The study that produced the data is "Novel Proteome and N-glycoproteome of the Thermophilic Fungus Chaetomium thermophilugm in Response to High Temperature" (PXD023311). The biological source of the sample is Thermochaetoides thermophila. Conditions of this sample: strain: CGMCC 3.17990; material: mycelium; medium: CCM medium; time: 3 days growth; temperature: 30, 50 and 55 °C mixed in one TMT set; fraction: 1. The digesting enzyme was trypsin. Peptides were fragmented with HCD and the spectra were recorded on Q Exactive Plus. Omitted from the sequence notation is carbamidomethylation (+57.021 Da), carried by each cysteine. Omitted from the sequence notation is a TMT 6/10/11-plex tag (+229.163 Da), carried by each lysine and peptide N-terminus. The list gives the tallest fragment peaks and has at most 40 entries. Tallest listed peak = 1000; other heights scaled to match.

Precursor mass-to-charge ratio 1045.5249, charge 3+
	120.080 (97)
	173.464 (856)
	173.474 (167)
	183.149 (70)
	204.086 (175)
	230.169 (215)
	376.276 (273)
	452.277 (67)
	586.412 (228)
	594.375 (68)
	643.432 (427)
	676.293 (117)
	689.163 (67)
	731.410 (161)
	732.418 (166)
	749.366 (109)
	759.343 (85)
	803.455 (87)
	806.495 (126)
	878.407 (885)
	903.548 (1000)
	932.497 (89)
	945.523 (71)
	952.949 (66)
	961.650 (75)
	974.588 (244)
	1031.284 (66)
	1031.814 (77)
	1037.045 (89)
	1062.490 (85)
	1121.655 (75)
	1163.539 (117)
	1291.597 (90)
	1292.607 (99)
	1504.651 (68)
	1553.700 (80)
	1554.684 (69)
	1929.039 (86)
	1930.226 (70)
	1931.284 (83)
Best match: GFGEEEPSTQFDIEAFFAPYGPIK
Posterior probability: 99%
Elemental formula: C142[13C]8H214N28[15N]2O43; Error: -5.1 ppm; Cleavages seen: 13 of 23; Protein match: Uncharacterized protein (CTHT_0032500, G0S574); Taxon: Chaetomium thermophilum; Observed mass: 3133.553 Da
Interpreted peaks: y6 at 903.548, b6 at 878.407, y4 at 643.432, y1 at 376.276, y7 at 974.588, y3 at 586.412, intact tag at 230.169, y5 at 806.495, PSTQFD internal at 676.293, b9 at 1163.539, b5 at 749.366, b10 13C at 1292.607, immonium F at 120.080, b10 at 1291.597, y16++ at 1037.045, b8 at 1062.490, b12 at 1553.700, y8 at 1121.655, y6++ at 452.277